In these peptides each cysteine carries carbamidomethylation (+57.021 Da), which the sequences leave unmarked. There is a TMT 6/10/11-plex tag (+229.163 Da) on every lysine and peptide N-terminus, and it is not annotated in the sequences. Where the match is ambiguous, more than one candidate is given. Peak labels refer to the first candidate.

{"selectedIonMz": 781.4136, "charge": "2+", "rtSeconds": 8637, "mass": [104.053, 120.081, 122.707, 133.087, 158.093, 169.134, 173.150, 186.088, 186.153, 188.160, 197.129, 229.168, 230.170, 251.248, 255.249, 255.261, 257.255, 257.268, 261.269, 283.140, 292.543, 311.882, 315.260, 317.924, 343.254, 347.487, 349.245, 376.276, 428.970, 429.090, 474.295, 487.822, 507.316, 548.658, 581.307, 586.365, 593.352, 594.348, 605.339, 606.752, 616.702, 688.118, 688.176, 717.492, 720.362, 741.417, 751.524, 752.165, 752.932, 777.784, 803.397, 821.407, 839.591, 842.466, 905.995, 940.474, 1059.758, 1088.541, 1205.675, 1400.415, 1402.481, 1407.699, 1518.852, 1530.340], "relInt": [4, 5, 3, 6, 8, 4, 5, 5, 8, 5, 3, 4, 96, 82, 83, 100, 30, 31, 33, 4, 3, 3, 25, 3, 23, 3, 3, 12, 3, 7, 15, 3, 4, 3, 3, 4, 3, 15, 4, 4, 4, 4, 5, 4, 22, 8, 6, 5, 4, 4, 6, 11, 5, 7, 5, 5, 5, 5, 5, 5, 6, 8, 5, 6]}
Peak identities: 376.276 [y1]; 507.316 [y2]; 594.348 [y3]; 741.417 [y4]; 842.466 [y5]; 1088.541 [y7]; 343.254 [b1]; 474.295 [b2]; 605.339 [b3]; 720.362 [b4]; 821.407 [b5]; 803.397 [b5-H2O]; 315.260 [a1]; 104.053 [imm. M]; 120.081 [imm. F]; 230.170 [intact tag]
Peptide: LMMDTFSMK - 99%
Mods: only the fixed ones; Intensity explained: 32%; Bond coverage: 8 of 8; Protein: Serine protease 59, putative (A0A3Q2FIF7); Residues whose order the peaks leave open: none

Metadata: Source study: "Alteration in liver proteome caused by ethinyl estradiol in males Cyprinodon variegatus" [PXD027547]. Origin (species): Cyprinodon variegatus. Sample details: run type: fraction series; material: liver; sex: male; TMT mix: 5 ethinyl estradiol 100 ng/L pools and 5 solvent control (DMSO) pools; time: 7 days exposure. Digested with trypsin. Data acquired on LTQ Orbitrap Elite.